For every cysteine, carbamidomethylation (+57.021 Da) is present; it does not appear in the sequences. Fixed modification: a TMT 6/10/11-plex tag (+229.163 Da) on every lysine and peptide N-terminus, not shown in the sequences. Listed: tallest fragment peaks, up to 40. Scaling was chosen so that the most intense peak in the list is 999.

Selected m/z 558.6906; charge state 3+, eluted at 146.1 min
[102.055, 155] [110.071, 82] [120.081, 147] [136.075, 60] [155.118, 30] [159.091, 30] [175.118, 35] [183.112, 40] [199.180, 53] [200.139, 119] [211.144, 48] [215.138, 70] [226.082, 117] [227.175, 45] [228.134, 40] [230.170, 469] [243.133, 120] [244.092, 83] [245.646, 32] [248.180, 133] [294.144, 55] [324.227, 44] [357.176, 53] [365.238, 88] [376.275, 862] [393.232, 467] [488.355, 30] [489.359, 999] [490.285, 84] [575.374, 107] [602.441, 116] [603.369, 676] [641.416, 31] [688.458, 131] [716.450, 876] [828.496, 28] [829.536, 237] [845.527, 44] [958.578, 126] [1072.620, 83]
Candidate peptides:
#1 YPLLLENIIK - confident, 99%
Calculated monoisotopic mass: 1673.0533 Da | Error: -2.0 ppm | Intensity explained: 91% | Backbone bonds with an ion: 9 of 9 | From protein: Rho guanine nucleotide exchange factor 11 (Arhgef11, Q68FM7) | Species: Mus musculus | Measured neutral mass: 1673.050 Da | Residues the ladder does not order: none
Peaks accounted for:
mz,ion
376.275,y1
489.359,y2
602.441,y3
845.527,y5
641.416,y9++
393.232,b1
490.285,b2
603.369,b3
716.450,b4
829.536,b5
958.578,b6
1072.620,b7
828.496,y5-NH3
365.238,a1
575.374,a3
688.458,a4
199.180,int. LL-CO
200.139,int. NI-CO
211.144,int. PL
215.138,int. LE-CO
226.082,int. EN-H2O
227.175,int. LL
228.134,int. NI
243.133,int. LE
244.092,int. EN
324.227,int. PLL
357.176,int. LEN
102.055,Imm-E
136.075,Imm-Y
230.170,cleaved tag

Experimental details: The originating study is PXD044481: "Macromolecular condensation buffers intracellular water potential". Species: Mus musculus. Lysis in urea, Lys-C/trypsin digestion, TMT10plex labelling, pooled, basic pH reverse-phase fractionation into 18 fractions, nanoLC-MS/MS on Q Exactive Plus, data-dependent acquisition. Sample conditions: material: primary lung fibroblasts; tmt channels: control, hypoosmotic, hyperosmotic, low temperature, high temperature (duplicates) mixed in one run. Peptides were generated by digestion with trypsin. Fragmentation was carried out by HCD.